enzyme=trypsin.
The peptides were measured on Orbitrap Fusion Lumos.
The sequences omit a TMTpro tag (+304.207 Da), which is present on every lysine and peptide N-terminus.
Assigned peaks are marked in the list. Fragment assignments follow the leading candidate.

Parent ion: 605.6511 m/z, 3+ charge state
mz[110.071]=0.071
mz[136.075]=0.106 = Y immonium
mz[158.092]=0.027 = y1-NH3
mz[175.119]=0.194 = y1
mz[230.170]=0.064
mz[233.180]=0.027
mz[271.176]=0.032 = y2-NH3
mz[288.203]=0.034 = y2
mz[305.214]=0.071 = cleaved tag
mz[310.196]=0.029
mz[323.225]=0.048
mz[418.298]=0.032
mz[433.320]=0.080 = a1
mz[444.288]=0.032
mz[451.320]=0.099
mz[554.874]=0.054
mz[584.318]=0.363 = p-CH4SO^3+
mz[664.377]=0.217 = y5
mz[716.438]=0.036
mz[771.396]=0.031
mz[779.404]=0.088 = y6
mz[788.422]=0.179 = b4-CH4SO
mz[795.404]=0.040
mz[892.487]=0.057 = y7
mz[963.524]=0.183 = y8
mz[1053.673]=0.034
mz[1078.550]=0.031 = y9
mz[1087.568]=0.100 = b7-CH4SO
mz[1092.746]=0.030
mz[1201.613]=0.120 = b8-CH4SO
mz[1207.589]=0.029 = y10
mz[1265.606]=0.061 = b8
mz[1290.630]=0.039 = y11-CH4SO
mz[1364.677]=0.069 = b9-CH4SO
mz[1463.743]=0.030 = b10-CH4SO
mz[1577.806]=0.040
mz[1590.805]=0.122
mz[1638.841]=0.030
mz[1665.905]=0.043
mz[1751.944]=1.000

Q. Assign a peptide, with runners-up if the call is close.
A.
* RM[Oxidation]EDALDNYVIR 99%

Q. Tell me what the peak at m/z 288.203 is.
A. The m/z 288.203 peak is y2, meaning the last 2 residues (IR), charge 1+.